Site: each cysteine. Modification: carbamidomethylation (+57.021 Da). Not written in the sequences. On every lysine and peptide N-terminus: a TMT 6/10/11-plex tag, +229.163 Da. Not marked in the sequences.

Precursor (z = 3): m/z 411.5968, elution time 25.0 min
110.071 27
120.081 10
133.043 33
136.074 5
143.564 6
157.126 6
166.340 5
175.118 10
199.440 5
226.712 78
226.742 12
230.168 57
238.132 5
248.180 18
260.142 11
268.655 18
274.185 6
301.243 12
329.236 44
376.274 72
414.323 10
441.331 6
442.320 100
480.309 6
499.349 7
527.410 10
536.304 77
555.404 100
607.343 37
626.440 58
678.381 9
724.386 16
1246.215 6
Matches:
1. VLLAACK (near certain, 99%)
Formula: C50[13C]8H103N11[15N]2O13S
Monoisotopic mass: 1231.7728 Da
Error: -3.4 ppm
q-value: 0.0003
Observed mass: 1231.769 Da
Order not fixed by the main ion series: none
Marked peaks: 442.320 = b2; 555.404 = b3; 536.304 = y2; 376.274 = y1; 626.440 = b4; 230.168 = whole tag; 329.236 = b1; 607.343 = y3; 133.043 = imm. C(cam); 268.655 = y2 2+; 301.243 = a1; 260.142 = y2-NH3 2+; 414.323 = a2; 527.410 = a3; 678.381 = y4

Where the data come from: Organism(s): Arabidopsis thaliana. Experimental condition: material: whole seedlings. The proteins underwent trypsin digestion. MS instrument: Q Exactive | fragmentation: HCD.